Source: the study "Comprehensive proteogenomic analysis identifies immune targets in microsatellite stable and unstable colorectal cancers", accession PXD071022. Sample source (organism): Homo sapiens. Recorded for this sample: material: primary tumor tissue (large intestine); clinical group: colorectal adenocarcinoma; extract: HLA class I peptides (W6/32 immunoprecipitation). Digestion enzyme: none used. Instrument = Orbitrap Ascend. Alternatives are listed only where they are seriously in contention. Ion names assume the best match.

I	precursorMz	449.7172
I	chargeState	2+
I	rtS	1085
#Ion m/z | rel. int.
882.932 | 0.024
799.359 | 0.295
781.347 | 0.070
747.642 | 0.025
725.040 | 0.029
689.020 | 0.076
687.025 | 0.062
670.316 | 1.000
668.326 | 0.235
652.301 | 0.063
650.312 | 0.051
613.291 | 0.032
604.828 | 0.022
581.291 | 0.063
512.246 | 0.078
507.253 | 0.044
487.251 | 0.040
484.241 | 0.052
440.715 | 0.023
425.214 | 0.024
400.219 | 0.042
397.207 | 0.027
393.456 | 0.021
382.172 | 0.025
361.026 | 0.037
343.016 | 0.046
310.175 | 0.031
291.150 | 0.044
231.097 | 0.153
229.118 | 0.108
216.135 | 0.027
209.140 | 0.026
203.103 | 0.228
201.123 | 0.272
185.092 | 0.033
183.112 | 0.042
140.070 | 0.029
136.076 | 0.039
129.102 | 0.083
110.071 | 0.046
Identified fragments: 425.214 -> y3; 512.246 -> y4; 613.291 -> y5; 670.316 -> y6; 799.359 -> y7; 229.118 -> b2; 652.301 -> y6-H2O; 781.347 -> y7-H2O; 201.123 -> a2; 440.715 -> parent-H2O++; 136.076 -> immonium Y
Ranked matches:
#1 VEGTSSRY, 99%
Elemental formula: C37H59N11O15
Error: +0.7 ppm
Matched intensity: 55%
Cleavages seen: 5 of 7
From protein: Cap-specific mRNA (nucleoside-2'-O-)-methyltransferase 1 (CMTR1, Q8N1G2)
Measured neutral mass: 897.420 Da
Stretches of unproven order: S6-Y8
Likely also present: TESPSSKY (2+), giving 231.097 -> b2; 310.175 -> y2; 397.207 -> y3; 484.241 -> y4; 581.291 -> y5; 668.326 -> y6